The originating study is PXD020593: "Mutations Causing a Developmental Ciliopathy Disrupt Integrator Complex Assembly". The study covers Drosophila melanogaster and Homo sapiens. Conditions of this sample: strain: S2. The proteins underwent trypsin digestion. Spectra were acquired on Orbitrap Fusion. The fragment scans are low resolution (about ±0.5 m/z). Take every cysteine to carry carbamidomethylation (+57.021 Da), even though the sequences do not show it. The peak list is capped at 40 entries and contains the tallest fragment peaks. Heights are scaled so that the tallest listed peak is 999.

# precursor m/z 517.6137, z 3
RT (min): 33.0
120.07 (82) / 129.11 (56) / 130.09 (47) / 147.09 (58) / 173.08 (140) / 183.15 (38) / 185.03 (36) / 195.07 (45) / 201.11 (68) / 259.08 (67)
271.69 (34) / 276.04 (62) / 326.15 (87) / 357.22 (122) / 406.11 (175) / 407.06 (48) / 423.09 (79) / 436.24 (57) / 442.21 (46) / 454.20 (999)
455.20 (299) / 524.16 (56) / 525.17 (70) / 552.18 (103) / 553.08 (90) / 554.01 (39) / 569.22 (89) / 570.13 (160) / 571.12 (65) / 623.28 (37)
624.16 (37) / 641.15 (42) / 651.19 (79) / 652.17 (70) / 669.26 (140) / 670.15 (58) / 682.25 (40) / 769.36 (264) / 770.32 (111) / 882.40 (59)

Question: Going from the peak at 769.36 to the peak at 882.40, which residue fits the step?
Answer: A difference of 113.04 is observed; it matches leucine or isoleucine (L/I), residue mass 113.08.

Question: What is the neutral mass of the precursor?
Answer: A neutral mass of 1549.819 Da follows from (m/z − 1.00728) × 3.

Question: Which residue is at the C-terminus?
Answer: K = lysine.

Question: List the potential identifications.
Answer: QM[+15.9949]FFVLSLDPPIK - secure, 99%

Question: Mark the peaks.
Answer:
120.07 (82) imm F / 129.11 (56) y1-H2O / 130.09 (47) n/a / 147.09 (58) y1 / 173.08 (140) n/a / 183.15 (38) n/a / 185.03 (36) n/a / 195.07 (45) n/a / 201.11 (68) n/a / 259.08 (67) b2-NH3
271.69 (34) n/a / 276.04 (62) b2 / 326.15 (87) n/a / 357.22 (122) y3 / 406.11 (175) b3-NH3 / 407.06 (48) b3-NH3 iso1 / 423.09 (79) b3 / 436.24 (57) y4-H2O / 442.21 (46) y8^2 / 454.20 (999) y4
455.20 (299) y4 iso1 / 524.16 (56) n/a / 525.17 (70) n/a / 552.18 (103) b4-H2O / 553.08 (90) n/a / 554.01 (39) n/a / 569.22 (89) y5 / 570.13 (160) b4 / 571.12 (65) b4 iso1 / 623.28 (37) n/a
624.16 (37) n/a / 641.15 (42) n/a / 651.19 (79) b5-H2O / 652.17 (70) n/a / 669.26 (140) b5 / 670.15 (58) b5 iso1 / 682.25 (40) y6 / 769.36 (264) y7 / 770.32 (111) y7 iso1 / 882.40 (59) y8